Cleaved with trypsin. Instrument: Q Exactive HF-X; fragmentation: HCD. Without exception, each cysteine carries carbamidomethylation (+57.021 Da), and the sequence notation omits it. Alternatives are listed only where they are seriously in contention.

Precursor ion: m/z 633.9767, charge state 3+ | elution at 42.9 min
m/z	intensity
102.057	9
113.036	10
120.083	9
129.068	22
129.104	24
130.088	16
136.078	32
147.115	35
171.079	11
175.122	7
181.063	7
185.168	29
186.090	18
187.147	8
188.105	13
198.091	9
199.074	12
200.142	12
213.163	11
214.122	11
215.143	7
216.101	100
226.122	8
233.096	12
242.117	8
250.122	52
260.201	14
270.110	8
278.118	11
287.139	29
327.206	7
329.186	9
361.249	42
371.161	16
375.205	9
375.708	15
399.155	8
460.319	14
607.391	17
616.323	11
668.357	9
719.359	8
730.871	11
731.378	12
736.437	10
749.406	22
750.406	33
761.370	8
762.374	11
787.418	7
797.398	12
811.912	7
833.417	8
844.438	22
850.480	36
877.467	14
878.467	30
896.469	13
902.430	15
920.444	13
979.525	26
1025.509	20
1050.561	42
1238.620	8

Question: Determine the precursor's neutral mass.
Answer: Applying (m/z − 1.00728) × 3 yields 1898.908 Da.

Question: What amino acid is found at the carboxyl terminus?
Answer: Lysine, i.e. K.

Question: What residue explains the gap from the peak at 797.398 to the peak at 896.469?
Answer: Subtraction gives 99.071, which matches the residue mass of valine (V) (99.068).

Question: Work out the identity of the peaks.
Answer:
102.057 E immonium
120.083 F immonium
129.104 y1-H2O
130.088 y1-NH3
136.078 Y immonium
147.115 y1
250.122 a2
278.118 b2
668.357 y5
719.359 y12(2+)
797.398 y6
811.912 y14(2+)
878.467 y7-H2O
896.469 y7
1025.509 y8
1238.620 y10

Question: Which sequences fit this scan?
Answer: NYGQAQNVEVEFDMKK
Confidence: 0.99
Looks chimeric with: TNAENEFVTIK, charge 2, m/z 633.33; its peaks: b2 216.101, y2 260.201, b3 287.139, y3 361.249, y4 460.319, y5 607.391, y6 736.437, y7 850.480, y8 979.525, y9 1050.561